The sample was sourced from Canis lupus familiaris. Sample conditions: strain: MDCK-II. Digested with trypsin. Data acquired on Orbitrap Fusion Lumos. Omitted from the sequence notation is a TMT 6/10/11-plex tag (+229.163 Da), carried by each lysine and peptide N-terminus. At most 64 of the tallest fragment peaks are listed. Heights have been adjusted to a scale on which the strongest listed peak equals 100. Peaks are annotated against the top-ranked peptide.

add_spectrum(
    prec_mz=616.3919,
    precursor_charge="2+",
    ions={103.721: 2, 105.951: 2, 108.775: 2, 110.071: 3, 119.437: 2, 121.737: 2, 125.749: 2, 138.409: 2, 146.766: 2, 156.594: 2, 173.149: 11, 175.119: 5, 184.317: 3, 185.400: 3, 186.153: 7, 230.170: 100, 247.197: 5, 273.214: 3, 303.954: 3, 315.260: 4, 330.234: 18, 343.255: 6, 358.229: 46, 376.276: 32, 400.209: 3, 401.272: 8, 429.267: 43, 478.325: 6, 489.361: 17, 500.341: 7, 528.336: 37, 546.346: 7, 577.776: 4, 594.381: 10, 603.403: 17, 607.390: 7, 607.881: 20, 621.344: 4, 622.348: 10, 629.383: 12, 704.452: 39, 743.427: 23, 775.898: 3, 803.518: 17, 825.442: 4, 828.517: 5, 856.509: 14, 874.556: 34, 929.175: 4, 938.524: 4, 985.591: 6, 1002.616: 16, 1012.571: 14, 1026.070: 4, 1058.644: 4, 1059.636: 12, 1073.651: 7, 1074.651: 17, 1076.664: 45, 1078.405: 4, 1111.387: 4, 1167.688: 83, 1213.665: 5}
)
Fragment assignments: 230.170: whole tag, 330.234: a1, 358.229: b1, 376.276: y1, 401.272: a2, 429.267: b2, 489.361: y2, 500.341: a3, 528.336: b3, 603.403: y3, 607.390: precursor-H2O++, 607.881: precursor-NH3++, 629.383: b4, 704.452: y4, 743.427: b5, 803.518: y5, 828.517: a6, 856.509: b6, 874.556: y6
Possible peptides: {"QAVTNLK": "99%"}
Modified residues: only the fixed ones | Molecular formula: C49[13C]8H100N12[15N]2O15 | Calculated mass: 1230.7702 Da | Explained intensity: 59% | Bonds covered: 6 of 6 | Protein: Ataxin 3 (TRIP11, A0A8C0SU42) | Location: 1531-1537 | Protein's organism: Canis lupus | Neutral mass: 1230.769 Da